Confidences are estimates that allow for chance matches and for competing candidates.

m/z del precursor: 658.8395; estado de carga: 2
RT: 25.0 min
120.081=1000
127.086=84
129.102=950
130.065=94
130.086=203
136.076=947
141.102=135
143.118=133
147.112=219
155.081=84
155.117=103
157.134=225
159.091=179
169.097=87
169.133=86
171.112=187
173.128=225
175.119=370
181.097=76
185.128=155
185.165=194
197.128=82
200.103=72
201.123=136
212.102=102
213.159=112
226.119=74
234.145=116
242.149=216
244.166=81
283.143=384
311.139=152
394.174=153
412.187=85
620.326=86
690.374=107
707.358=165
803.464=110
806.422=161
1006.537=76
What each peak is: 147.112 = y(1); 234.145 = y(2); 620.326 = y(6); 707.358 = y(7); 806.422 = y(8); 1006.537 = y(10); 311.139 = b(2); 412.187 = b(3); 129.102 = y(1)-H2O; 130.086 = y(1)-NH3; 394.174 = b(3)-H2O; 283.143 = a(2); 173.128 = int(TV-CO); 201.123 = int(TV); 120.081 = Imm-F; 136.076 = Imm-Y
Possible peptides:
1) FYTVVSGDTLSK - 0.99
Elemental formula: C60H93N13O20 | Precursor mass error: -1.2 ppm | Bonds covered: 7 of 11 | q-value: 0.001 | Observed mass: 1315.664 Da | Stretches of unproven order: F1-Y2, G7-L10

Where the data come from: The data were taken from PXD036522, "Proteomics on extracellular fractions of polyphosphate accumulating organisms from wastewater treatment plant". An enrichment culture of polyphosphate accumulating organisms (dominated by Ca. Accumulibacter and Dechloromonas) was grown in an anaerobic-aerobic sequencing batch reactor simulating enhanced biological phosphate removal. The carbon source was switched to uniformly 13C-labelled acetate for 32 cycles (8 days), and biomass was sampled at the end of aerobic phases to follow 13C incorporation into extracellular polymeric substance proteins and estimate protein turnover. Freeze-dried biomass EPS extracted in 0.1 M NaOH at 80 °C, dialysed; bead beating in B-PER/TEAB, acetone precipitation, DTT/IAA, trypsin, Oasis HLB cleanup; label-free DDA shotgun proteomics on EASY nLC 1200 with Q Exactive Plus. The protein sample was treated with trypsin for digestion. Fragmentation mode: HCD.